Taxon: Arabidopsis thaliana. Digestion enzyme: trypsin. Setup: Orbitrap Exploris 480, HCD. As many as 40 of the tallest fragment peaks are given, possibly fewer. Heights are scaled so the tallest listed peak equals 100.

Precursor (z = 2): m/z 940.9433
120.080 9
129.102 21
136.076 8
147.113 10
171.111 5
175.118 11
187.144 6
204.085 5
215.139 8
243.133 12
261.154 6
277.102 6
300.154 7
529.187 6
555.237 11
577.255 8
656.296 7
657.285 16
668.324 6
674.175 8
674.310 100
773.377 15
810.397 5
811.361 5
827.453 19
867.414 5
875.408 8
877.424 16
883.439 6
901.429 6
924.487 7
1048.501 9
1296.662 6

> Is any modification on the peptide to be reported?
None.

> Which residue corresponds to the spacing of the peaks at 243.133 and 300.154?
The distance between the peaks is 57.021, which fits the residue mass of glycine (G), 57.021.

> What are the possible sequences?
IEGFGNTNFQVPSNDNK, probability 99%

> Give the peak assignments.
y6 674.310 | y1-18 129.102 | y6-17 657.285 | y7 773.377 | b2 243.133 | y1 147.113 | Imm-F 120.080 | y9 1048.501 | y5 577.255 | a2 215.139 | b3 300.154 | y6-18 656.296 | y2 261.154 | y8 901.429 | y15-17^2 811.361